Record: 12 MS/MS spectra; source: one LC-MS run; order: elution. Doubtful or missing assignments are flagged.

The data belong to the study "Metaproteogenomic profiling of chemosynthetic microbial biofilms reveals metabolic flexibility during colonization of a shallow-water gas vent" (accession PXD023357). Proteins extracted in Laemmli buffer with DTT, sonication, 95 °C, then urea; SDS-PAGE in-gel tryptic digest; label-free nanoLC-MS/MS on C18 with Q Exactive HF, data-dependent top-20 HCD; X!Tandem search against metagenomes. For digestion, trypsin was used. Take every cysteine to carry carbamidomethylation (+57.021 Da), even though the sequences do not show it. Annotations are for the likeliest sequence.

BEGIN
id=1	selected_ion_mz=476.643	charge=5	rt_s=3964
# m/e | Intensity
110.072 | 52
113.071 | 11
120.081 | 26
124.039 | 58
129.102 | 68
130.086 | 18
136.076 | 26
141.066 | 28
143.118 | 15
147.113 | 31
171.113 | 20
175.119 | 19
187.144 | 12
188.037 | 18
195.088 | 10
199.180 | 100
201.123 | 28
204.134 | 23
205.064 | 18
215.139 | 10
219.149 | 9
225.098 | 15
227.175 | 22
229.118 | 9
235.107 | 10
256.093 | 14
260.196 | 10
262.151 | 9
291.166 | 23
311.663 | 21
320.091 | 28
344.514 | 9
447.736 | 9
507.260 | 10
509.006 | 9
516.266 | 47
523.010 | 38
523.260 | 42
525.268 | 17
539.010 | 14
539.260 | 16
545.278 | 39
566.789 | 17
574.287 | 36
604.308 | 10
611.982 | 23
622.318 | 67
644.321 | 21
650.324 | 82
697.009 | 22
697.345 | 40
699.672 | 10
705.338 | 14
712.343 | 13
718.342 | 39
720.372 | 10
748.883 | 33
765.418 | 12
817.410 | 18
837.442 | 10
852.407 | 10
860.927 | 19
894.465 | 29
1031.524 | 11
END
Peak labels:
m/z 147.11: y1
m/z 204.13: y2
m/z 291.17: y3
m/z 525.27: y5
m/z 622.32: y6
m/z 311.66: y6(2+)
m/z 837.44: y8
m/z 894.47: y9
m/z 447.74: y9(2+)
m/z 1031.52: y10
m/z 516.27: y10(2+)
m/z 344.51: y10(3+)
m/z 566.79: y11(2+)
m/z 720.37: y14(2+)
m/z 748.88: y15(2+)
m/z 817.41: y16(2+)
m/z 545.28: y16(3+)
m/z 860.93: y17(2+)
m/z 574.29: y17(3+)
m/z 611.98: y18(3+)
m/z 650.32: y19(3+)
m/z 718.34: y21(3+)
m/z 227.18: b2
m/z 697.01: b20(3+)
m/z 129.10: y1-H2O
m/z 130.09: y1-NH3
m/z 507.26: y5-H2O
m/z 604.31: y6-H2O
m/z 852.41: y17-NH3(2+)
m/z 199.18: a2
m/z 143.12: int LG-CO
m/z 171.11: int LG
m/z 187.14: int LT-CO
m/z 195.09: int HG
m/z 201.12: int LS
m/z 205.06: int GM[Oxidation]
m/z 215.14: int LT
m/z 225.10: int SH
m/z 229.12: int DL
m/z 235.11: int SF
m/z 320.09: int GM[Oxidation]D
m/z 110.07: immonium H
m/z 120.08: immonium F
m/z 697.35: b20(3+)+i
Peptide: ILGM[Oxidation]DLSHGGHLTHGSKPSFSGK
Match probability: 99%
Measured neutral mass: 2378.179 Da

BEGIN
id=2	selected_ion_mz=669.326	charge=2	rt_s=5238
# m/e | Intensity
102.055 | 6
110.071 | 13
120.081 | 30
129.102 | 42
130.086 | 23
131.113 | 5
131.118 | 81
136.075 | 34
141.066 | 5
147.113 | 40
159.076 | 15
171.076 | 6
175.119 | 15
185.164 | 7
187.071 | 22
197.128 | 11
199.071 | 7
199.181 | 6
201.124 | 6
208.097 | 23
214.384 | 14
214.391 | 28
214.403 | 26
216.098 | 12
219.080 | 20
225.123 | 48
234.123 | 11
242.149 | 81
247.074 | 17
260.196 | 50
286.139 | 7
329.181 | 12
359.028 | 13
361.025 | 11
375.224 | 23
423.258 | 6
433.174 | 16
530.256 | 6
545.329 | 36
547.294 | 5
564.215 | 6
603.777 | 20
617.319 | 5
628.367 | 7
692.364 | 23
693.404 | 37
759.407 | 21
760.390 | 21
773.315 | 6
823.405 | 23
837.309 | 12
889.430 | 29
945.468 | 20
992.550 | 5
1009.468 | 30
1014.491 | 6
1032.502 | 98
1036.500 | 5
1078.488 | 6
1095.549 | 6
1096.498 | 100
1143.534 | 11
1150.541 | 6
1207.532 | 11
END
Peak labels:
m/z 147.11: y1
m/z 260.20: y2
m/z 375.22: y3
m/z 545.33: y5
m/z 692.36: y6
m/z 823.41: y7
m/z 1009.47: y9
m/z 1096.50: y10
m/z 242.15: b2
m/z 329.18: b3
m/z 129.10: y1-H2O
m/z 130.09: y1-NH3
m/z 628.37: y6-CH4SO
m/z 759.41: y7-CH4SO
m/z 945.47: y9-CH4SO
m/z 1032.50: y10-CH4SO
m/z 1078.49: y10-H2O
m/z 1207.53: y11-NH3
m/z 603.78: y11-H2O(2+)
m/z 225.12: b2-NH3
m/z 286.14: int GLD
m/z 433.17: int M[Oxidation]GLD
m/z 102.06: immonium E
Peptide: LQSGEMM[Oxidation]GLDLK
Match probability: 95%
Measured neutral mass: 1336.637 Da

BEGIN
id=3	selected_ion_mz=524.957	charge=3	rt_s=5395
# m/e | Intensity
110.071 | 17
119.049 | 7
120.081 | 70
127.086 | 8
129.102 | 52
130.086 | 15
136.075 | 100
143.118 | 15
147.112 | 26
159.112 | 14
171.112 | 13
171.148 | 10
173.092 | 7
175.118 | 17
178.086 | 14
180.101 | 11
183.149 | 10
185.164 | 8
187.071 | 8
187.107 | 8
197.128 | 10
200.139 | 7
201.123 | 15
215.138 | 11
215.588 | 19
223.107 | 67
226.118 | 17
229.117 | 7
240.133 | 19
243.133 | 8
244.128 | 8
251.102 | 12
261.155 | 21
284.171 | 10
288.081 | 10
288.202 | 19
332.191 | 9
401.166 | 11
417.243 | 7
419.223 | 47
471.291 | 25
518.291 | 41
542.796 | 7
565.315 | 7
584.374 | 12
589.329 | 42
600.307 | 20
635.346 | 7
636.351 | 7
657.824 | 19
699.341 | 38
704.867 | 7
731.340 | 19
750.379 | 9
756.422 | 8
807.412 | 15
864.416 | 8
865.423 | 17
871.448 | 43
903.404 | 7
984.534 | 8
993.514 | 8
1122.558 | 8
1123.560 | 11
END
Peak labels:
m/z 147.11: y1
m/z 261.16: y2
m/z 332.19: y3
m/z 419.22: y4
m/z 518.29: y5
m/z 589.33: y6
m/z 471.29: b5
m/z 584.37: b6
m/z 756.42: b8
m/z 871.45: b9
m/z 984.53: b10
m/z 129.10: y1-H2O
m/z 130.09: y1-NH3
m/z 244.13: y2-NH3
m/z 704.87: b15-H2O(2+)
m/z 288.08: int GDD
m/z 401.17: int LGDD
Peptide: KTAGILGDDLAVSANK
Match probability: 99%
Measured neutral mass: 1571.849 Da

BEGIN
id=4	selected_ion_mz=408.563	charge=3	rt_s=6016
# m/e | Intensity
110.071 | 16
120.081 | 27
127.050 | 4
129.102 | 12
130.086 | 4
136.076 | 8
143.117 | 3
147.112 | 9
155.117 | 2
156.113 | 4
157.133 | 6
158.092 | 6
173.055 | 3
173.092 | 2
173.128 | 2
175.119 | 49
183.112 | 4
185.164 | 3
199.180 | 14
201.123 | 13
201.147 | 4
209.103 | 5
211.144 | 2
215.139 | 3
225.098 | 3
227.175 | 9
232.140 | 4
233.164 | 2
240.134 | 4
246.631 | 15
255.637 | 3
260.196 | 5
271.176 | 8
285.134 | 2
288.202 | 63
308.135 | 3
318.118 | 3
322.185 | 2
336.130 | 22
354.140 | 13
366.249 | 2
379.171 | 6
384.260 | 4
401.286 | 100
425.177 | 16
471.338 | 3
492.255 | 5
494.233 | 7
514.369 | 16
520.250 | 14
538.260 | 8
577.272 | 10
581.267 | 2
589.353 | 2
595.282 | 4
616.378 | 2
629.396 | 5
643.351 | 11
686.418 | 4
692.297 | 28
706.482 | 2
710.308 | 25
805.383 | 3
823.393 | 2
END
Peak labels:
m/z 175.12: y1
m/z 288.20: y2
m/z 401.29: y3
m/z 201.15: y3(2+)
m/z 514.37: y4
m/z 629.40: y5
m/z 686.42: y6
m/z 354.14: b3
m/z 425.18: b4
m/z 538.26: b5
m/z 595.28: b6
m/z 710.31: b7
m/z 823.39: b8
m/z 158.09: y1-NH3
m/z 271.18: y2-NH3
m/z 384.26: y3-NH3
m/z 336.13: b3-H2O
m/z 520.25: b5-H2O
m/z 577.27: b6-H2O
m/z 692.30: b7-H2O
m/z 805.38: b8-H2O
m/z 173.06: int GD
m/z 199.18: int IL-CO
m/z 209.10: int HA
m/z 225.10: int SH
m/z 227.18: int IL
m/z 322.19: int HAL
m/z 110.07: immonium H
Peptide: ESHALGDILIR
Match probability: 99%
Measured neutral mass: 1222.667 Da

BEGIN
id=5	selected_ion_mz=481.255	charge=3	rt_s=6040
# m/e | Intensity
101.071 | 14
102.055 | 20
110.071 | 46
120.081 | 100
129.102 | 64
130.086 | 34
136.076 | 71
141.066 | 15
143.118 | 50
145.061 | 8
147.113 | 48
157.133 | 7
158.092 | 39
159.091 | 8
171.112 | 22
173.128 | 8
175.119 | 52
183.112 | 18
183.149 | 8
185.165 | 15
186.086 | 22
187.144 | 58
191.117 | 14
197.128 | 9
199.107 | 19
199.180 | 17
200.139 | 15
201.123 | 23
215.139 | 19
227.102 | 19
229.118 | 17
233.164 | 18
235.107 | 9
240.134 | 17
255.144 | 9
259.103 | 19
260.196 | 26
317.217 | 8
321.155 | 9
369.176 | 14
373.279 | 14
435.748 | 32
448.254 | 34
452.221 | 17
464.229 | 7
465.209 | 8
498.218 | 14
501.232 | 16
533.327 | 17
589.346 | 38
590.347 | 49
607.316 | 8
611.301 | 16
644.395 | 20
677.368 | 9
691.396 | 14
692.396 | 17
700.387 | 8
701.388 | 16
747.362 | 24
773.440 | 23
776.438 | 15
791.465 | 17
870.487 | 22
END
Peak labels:
m/z 147.11: y1
m/z 260.20: y2
m/z 373.28: y3
m/z 187.14: y3(2+)
m/z 644.40: y6
m/z 773.44: y7
m/z 870.49: y8
m/z 435.75: y8(2+)
m/z 607.32: y12(2+)
m/z 229.12: b2
m/z 501.23: b5
m/z 129.10: y1-H2O
m/z 130.09: y1-NH3
m/z 369.18: b4-H2O
m/z 201.12: a2
m/z 498.22: int PEAAE
m/z 611.30: int PEAAEI
m/z 102.06: immonium E
Peptide: LDGTNAPEAAEILK
Match probability: 99%
Measured neutral mass: 1440.743 Da

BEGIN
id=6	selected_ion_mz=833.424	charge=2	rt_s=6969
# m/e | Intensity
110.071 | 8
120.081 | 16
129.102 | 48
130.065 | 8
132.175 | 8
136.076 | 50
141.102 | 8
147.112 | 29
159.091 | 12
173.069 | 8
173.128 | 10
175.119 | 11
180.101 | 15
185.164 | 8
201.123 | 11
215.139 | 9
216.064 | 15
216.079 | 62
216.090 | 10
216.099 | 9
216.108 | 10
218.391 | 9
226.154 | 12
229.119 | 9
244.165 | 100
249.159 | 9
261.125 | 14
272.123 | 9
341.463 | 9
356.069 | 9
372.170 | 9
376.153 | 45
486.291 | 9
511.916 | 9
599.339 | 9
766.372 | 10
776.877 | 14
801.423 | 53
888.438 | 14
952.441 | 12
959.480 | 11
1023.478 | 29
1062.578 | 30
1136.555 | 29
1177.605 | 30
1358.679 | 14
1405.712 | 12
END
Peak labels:
m/z 147.11: y1
m/z 244.17: y2
m/z 486.29: y4
m/z 1062.58: y9
m/z 1177.61: y10
m/z 1405.71: y12
m/z 776.88: y13(2+)
m/z 261.13: b2
m/z 376.15: b3
m/z 952.44: b8
m/z 129.10: y1-H2O
m/z 226.15: y2-H2O
m/z 888.44: b8-CH4SO
m/z 1358.68: b12-CH4SO
m/z 801.42: prec-CH4SO(2+)
m/z 136.08: immonium Y
Peptide: IM[Oxidation]DIDGYKLDLEPK
Match probability: 99%
Measured neutral mass: 1664.833 Da

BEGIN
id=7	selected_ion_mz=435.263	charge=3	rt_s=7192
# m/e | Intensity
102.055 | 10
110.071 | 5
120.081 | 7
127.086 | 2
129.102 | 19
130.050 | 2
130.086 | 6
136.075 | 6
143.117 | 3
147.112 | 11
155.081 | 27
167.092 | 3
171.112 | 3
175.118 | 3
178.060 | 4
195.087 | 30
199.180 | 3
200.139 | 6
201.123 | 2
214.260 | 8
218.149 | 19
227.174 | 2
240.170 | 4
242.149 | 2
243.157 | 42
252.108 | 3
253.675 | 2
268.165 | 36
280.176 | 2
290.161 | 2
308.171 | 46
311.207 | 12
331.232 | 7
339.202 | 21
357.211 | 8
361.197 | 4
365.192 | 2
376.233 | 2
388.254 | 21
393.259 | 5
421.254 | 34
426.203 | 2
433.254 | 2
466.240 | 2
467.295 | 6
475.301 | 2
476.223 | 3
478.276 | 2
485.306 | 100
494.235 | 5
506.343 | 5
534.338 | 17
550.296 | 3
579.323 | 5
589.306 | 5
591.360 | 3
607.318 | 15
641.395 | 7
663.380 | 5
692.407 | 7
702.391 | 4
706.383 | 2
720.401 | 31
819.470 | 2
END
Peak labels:
m/z 147.11: y1
m/z 218.15: y2
m/z 331.23: y3
m/z 388.25: y4
m/z 485.31: y5
m/z 243.16: y5(2+)
m/z 641.40: y7
m/z 195.09: b2
m/z 308.17: b3
m/z 421.25: b4
m/z 534.34: b5
m/z 663.38: b6
m/z 720.40: b7
m/z 819.47: b8
m/z 129.10: y1-H2O
m/z 130.09: y1-NH3
m/z 200.14: y2-H2O
m/z 201.12: y2-NH3
m/z 290.16: b3-H2O
m/z 702.39: b7-H2O
m/z 167.09: a2
m/z 280.18: a3
m/z 393.26: a4
m/z 506.34: a5
m/z 692.41: a7
m/z 127.09: int PG-CO
m/z 143.12: int GL-CO
m/z 155.08: int PG
m/z 171.11: int GL
m/z 199.18: int IL-CO
m/z 227.17: int IL
m/z 242.15: int GLA
m/z 268.17: int PGL
m/z 339.20: int PGLA
m/z 102.06: immonium E
m/z 110.07: immonium H
Peptide: GHILLEGVPGLAK
Match probability: 80%
Other candidates: GHILIEGVPGLAK 20%
Mass alone cannot separate the I and L versions.
Measured neutral mass: 1302.767 Da

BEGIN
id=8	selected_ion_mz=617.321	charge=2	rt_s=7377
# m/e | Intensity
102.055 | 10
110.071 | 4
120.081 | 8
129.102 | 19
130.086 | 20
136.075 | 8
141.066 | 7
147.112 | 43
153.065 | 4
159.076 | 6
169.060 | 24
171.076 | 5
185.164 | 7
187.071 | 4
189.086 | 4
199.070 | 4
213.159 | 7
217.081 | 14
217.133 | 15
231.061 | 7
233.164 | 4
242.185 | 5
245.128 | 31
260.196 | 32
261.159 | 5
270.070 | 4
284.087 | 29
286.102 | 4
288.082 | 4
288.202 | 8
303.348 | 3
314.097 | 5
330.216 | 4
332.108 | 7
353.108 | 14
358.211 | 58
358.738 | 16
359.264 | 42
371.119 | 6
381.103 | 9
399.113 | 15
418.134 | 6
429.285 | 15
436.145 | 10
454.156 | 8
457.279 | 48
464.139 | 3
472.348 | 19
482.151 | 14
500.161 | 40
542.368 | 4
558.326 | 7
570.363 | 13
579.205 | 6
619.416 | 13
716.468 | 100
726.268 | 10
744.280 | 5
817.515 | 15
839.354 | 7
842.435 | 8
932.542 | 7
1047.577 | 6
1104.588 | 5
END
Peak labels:
m/z 147.11: y1
m/z 260.20: y2
m/z 359.26: y3
m/z 472.35: y4
m/z 619.42: y5
m/z 716.47: y6
m/z 358.74: y6(2+)
m/z 817.52: y7
m/z 932.54: y8
m/z 1047.58: y9
m/z 1104.59: y10
m/z 187.07: b2
m/z 129.10: y1-H2O
m/z 130.09: y1-NH3
m/z 242.19: y2-H2O
m/z 169.06: b2-H2O
m/z 284.09: b3-H2O
m/z 399.11: b4-H2O
m/z 500.16: b5-H2O
m/z 744.28: b7-H2O
m/z 102.06: a1
m/z 159.08: a2
m/z 185.16: int IV-CO
m/z 189.09: int DT-CO
m/z 199.07: int DT-H2O
m/z 213.16: int IV
m/z 217.08: int DT
m/z 217.13: int PF-CO
m/z 231.06: int DD
m/z 233.16: int FI-CO
m/z 245.13: int PF
m/z 261.16: int FI
m/z 288.08: int GDD
m/z 314.10: int DDT-H2O
m/z 332.11: int DDT
m/z 358.21: int PFI
m/z 457.28: int PFIV
m/z 570.36: int PFIVI
m/z 120.08: immonium F
Peptide: EGDDTPFIVIK
Match probability: 99%
Measured neutral mass: 1232.627 Da

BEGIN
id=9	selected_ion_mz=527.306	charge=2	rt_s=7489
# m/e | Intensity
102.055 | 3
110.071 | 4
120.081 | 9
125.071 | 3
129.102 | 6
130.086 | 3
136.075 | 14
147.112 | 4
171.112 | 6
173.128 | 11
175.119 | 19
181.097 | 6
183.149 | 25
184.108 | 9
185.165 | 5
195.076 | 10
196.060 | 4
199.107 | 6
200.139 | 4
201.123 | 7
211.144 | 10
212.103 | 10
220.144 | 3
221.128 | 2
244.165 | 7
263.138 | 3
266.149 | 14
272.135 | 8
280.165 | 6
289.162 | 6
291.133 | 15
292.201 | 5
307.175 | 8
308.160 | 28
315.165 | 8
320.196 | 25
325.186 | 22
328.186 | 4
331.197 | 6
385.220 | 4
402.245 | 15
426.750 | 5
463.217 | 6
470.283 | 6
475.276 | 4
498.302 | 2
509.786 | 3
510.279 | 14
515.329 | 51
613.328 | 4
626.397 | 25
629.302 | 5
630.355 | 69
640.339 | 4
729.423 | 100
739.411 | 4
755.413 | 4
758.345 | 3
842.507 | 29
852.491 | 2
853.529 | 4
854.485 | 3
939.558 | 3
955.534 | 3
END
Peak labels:
m/z 175.12: y1
m/z 289.16: y2
m/z 402.25: y3
m/z 630.36: y5
m/z 729.42: y6
m/z 842.51: y7
m/z 939.56: y8
m/z 470.28: y8(2+)
m/z 212.10: b2
m/z 325.19: b3
m/z 272.14: y2-NH3
m/z 385.22: y3-NH3
m/z 613.33: y5-NH3
m/z 195.08: b2-NH3
m/z 307.18: b3-H2O
m/z 308.16: b3-NH3
m/z 184.11: a2
m/z 183.15: int PI-CO
m/z 211.14: int PI
m/z 328.19: int VEV
m/z 102.06: immonium E
Peptide: NPIVEVLNR
Match probability: 99%
Measured neutral mass: 1052.597 Da

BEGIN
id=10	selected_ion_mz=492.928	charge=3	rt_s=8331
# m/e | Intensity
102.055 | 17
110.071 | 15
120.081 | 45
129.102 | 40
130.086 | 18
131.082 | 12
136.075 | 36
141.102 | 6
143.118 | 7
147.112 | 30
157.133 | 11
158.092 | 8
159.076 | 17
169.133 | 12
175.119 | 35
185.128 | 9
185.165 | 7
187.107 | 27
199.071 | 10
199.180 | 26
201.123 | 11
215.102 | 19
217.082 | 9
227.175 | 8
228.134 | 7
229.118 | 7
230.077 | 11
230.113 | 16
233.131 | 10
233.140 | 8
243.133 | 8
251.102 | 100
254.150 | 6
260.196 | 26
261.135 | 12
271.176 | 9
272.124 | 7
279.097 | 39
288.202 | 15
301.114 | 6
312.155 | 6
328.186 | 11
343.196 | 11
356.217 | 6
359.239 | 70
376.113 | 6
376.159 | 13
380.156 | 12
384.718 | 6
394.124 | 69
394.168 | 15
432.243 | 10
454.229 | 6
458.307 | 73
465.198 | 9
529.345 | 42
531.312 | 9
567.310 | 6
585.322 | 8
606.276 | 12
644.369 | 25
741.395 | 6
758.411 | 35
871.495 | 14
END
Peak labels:
m/z 175.12: y1
m/z 288.20: y2
m/z 359.24: y3
m/z 458.31: y4
m/z 529.35: y5
m/z 644.37: y6
m/z 758.41: y7
m/z 871.50: y8
m/z 279.10: b2
m/z 394.12: b3
m/z 606.28: b5
m/z 158.09: y1-NH3
m/z 271.18: y2-NH3
m/z 376.11: b3-H2O
m/z 251.10: a2
m/z 157.13: int AL-CO
m/z 185.13: int AL
m/z 187.11: int DV-CO
m/z 199.18: int LL-CO
m/z 215.10: int DV
m/z 227.18: int LL
m/z 228.13: int LN
m/z 230.08: int ND
m/z 301.11: int NDA
m/z 328.19: int DVL
m/z 136.08: immonium Y
Peptide: DYDVLLNDAVALR
Match probability: 99%
Measured neutral mass: 1475.762 Da

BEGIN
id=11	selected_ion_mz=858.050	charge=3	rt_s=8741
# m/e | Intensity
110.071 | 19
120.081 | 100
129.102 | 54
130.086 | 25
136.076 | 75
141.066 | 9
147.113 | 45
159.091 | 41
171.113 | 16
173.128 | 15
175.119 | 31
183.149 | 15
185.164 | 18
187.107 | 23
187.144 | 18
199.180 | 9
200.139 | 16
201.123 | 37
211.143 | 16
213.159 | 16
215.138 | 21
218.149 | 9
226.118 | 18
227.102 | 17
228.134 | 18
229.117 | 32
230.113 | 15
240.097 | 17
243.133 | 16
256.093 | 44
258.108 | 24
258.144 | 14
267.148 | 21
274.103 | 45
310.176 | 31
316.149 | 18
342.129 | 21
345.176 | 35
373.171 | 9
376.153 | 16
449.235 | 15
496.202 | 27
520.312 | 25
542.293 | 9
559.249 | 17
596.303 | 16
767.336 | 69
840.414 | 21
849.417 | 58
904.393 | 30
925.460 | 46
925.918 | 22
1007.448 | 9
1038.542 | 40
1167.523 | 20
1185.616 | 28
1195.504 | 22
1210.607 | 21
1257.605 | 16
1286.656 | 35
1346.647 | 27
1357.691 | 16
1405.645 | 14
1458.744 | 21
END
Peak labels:
m/z 147.11: y1
m/z 310.18: y2
m/z 767.34: y6
m/z 904.39: y7
m/z 1346.65: y11
m/z 925.92: y15(2+)
m/z 1007.45: y16(2+)
m/z 274.10: b3
m/z 373.17: b4
m/z 559.25: b5
m/z 129.10: y1-H2O
m/z 130.09: y1-NH3
m/z 141.07: b2-H2O
m/z 256.09: b3-H2O
m/z 345.18: a4
m/z 316.15: int TDV
m/z 110.07: immonium H
m/z 136.08: immonium Y
m/z 159.09: immonium W
Peptide: GTDVWYDM[Oxidation]EISELLHPECAYK
Match probability: 90%
Measured neutral mass: 2571.128 Da

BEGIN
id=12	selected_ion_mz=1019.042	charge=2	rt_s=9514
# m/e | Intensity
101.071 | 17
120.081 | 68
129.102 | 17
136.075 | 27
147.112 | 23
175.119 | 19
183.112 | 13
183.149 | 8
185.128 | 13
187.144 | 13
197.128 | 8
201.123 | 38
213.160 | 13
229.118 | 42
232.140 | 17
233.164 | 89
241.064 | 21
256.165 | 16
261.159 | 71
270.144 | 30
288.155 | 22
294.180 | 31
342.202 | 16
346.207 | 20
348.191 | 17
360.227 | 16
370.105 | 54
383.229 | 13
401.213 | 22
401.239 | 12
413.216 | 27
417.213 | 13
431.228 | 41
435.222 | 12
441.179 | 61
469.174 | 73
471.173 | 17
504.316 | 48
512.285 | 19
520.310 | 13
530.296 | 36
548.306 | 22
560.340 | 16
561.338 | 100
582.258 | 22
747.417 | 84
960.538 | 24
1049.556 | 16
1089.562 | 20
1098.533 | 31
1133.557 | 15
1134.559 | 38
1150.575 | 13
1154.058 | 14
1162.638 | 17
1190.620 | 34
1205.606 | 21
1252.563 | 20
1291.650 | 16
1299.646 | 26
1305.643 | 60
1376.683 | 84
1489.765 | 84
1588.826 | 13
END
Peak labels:
m/z 147.11: y1
m/z 294.18: y2
m/z 504.32: y4
m/z 561.34: y5
m/z 747.42: y6
m/z 1089.56: y9
m/z 1190.62: y10
m/z 1305.64: y11
m/z 1376.68: y12
m/z 1489.77: y13
m/z 1588.83: y14
m/z 261.16: b2
m/z 348.19: b3
m/z 548.31: b5
m/z 129.10: y1-H2O
m/z 431.23: b4-H2O
m/z 530.30: b5-H2O
m/z 233.16: a2
m/z 520.31: a5
m/z 183.11: int IS-H2O
m/z 185.13: int LA
m/z 201.12: int IS
m/z 213.16: int VL
m/z 270.14: int STV-H2O
m/z 288.16: int STV
m/z 401.24: int ISTV
m/z 120.08: immonium F
Peptide: FISTVLADTENVWGPIFK
Match probability: 99%
Measured neutral mass: 2036.069 Da